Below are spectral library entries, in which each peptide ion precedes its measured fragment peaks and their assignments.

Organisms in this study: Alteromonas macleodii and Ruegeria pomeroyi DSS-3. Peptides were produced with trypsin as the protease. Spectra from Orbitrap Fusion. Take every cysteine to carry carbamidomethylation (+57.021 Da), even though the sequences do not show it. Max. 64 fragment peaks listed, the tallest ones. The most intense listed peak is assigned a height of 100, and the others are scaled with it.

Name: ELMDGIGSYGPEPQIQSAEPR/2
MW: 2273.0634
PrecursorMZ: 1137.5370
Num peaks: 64
152.056 7
175.119 18 y1
215.139 11 a2
225.123 3 b2-H2O
226.118 5 PQ internal
227.101 3 PE internal
232.082 3
243.133 17 b2
247.074 8 MD internal
272.171 75 y2
284.122 4 GPE internal
286.139 3 DGI internal
300.154 5
302.096 3
304.095 16 MDG internal
311.196 6
339.202 5 PQI internal
356.164 10 b3-H2O
371.175 6
389.185 7
401.214 9 y3
415.181 14
471.192 6 b4-H2O
472.251 8 y4
474.281 6
528.204 16
546.220 9 b5
557.266 3
559.283 23 y5
595.292 5
613.298 6
614.284 6
626.398 9
631.307 9 a6
641.295 6 b6-H2O
659.306 5 b6
685.287 5
687.340 24 y6
698.322 5 b7-H2O
785.358 5
800.427 15 y7
875.928 4
1025.536 85 y9
1062.992 27
1128.094 5
1153.563 4
1154.569 5 y10
1234.604 5 y11-NH3
1251.633 55 y11
1253.618 5
1286.682 12
1291.632 5 y12-NH3
1308.653 100 y12
1327.641 3
1377.649 5
1471.712 37 y13
1558.742 27 y14
1568.759 4
1570.722 4
1597.757 6 y15-H2O
1615.770 88 y15
1728.808 3
1785.870 5 y17
1900.898 5 y18
Estimated confidence: secure

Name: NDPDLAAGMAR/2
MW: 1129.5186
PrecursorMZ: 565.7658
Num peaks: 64
157.060 15
158.092 16 y1-NH3
159.076 17
159.112 20
167.045 8
171.112 16
174.087 9
175.119 64 y1
184.071 28
185.055 25
185.091 19
187.107 10
200.103 11 AAG internal
202.082 46 a2
203.066 10
213.053 9 b2-NH3
213.086 63
225.098 10
226.081 8
230.077 27 b2
232.140 33
244.093 24
246.156 8 y2
256.092 13
286.139 8
291.130 11
317.109 12
326.171 23 PDL internal
328.196 9
342.091 13
345.224 39
359.118 18
434.218 32 y4
444.292 34
446.235 12
451.231 20 y9++
453.209 9
458.309 8
505.254 62 y5
515.329 100
575.277 18
576.291 87 y6
584.249 33
587.347 8
614.397 51
674.343 12
675.356 10
683.316 21
689.375 64 y7
729.425 62
804.402 42 y8
814.357 18
816.419 15
818.377 13
831.387 8
840.455 16
857.487 18
901.454 74 y9
929.359 11
944.476 12
972.511 14
1018.451 9
1019.458 9
1026.430 9
Estimated confidence: secure

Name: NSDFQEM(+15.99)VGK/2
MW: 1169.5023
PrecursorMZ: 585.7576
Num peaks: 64
155.081 20
157.061 57
159.091 17
171.112 15
172.108 14
174.087 83 a2
175.119 60
182.092 14
183.149 53
184.071 25 b2-H2O
185.055 39 b2-NH3
186.123 30 y2-H2O
200.102 13
202.082 100 b2
203.065 15 SD internal
204.134 94 y2
207.112 15
211.144 44
215.138 14
235.107 28
258.108 15 QE internal
258.144 19
276.133 14 FQ internal
282.180 22
299.098 26 b3-H2O
300.081 29 b3-NH3
303.202 44 y3
314.112 13
317.109 41 b3
344.171 13
386.241 26 y4-CH4SO
388.115 17
397.205 12
403.218 26
405.136 16
410.185 12
414.725 14
415.218 71
418.226 14
450.239 38 y4
461.756 13
497.270 16
515.283 27 y5-CH4SO
547.270 12
552.212 13 FQEM(+15.99) internal
561.269 17 y5-H2O
577.296 33
579.281 64 y5
618.308 38
626.314 33
643.339 16 y6-CH4SO
690.312 41 y6-NH3
707.337 41 y6
790.410 36 y7-CH4SO
828.449 20
854.407 45 y7
885.457 12
905.436 43 y8-CH4SO
922.509 20
969.436 41 y8
972.498 22
992.459 12
1002.448 18
1066.451 19
Estimated confidence: secure

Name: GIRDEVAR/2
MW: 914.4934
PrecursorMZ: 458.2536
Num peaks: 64
157.061 8
158.092 22 y1-NH3
171.077 11
171.113 11 b2
175.072 15
175.119 81 y1
183.113 82
189.087 28
199.071 15
199.181 16
211.107 16
217.082 30
226.154 15
229.129 8 y2-NH3
244.094 8
244.165 89
246.154 8 y2
255.144 15
272.087 7
272.170 9
298.140 11
319.641 9
321.681 8
329.109 9
332.108 11
343.161 7
345.224 21 y3
347.120 13
347.202 7
354.214 11
355.196 24
356.664 11
364.687 10 y6-NH3++
365.181 7
372.225 9
401.230 7
418.192 15
426.249 11
440.736 26
442.240 15 b4
449.739 12 p-NH3++
452.262 17
461.246 26
470.272 100
474.266 18 y4
486.228 8
487.250 52
543.291 8 a5
571.283 35 b5
574.327 7
589.295 30 y5
598.282 18
616.293 18
626.361 21
645.369 13
670.351 24 b6
688.368 7
703.323 30
713.394 18 a7
728.369 27 y6-NH3
741.386 42 b7
759.406 11
760.396 7
783.372 8
Estimated confidence: secure

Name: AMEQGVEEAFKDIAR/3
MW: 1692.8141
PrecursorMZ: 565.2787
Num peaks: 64
155.081 26
157.097 11 GV internal
157.134 13
158.092 12 y1-NH3
169.097 14
175.090 100 a2
175.119 68 y1
185.165 21
187.144 20
200.103 21
201.123 14 VE-CO internal
203.085 42 b2
212.103 12
215.139 11
229.116 12 VE internal
233.094 14 ME-CO internal
240.098 32 EQ-H2O internal
246.156 12 y2
249.123 24
258.108 13 EQ internal
261.090 11 ME internal
271.176 13
282.181 11
286.139 13 GVE internal
288.203 36
297.119 24
300.132 14
351.165 14
359.240 44 y3
368.193 24
396.187 16
428.748 75
474.257 28
485.233 11
530.776 16 y9-H2O++
539.780 23 y9++
554.255 32
589.327 25
598.320 15
602.362 29 y5
603.355 22
617.825 47 y11++
672.847 15 y12-H2O++
673.343 37 y12-NH3++
710.345 15
716.435 22
737.369 18 y13-H2O++
737.871 20 y13-H2O++ iso1
740.369 21
746.374 14 y13++
746.876 18 y13++ iso1
749.432 34 y6
759.436 42
767.367 39
820.468 41 y7
829.516 13
836.410 12
838.403 35
856.488 44
900.550 13
949.512 33 y8
966.464 17
1078.550 42 y9
1234.642 18 y11
Estimated confidence: secure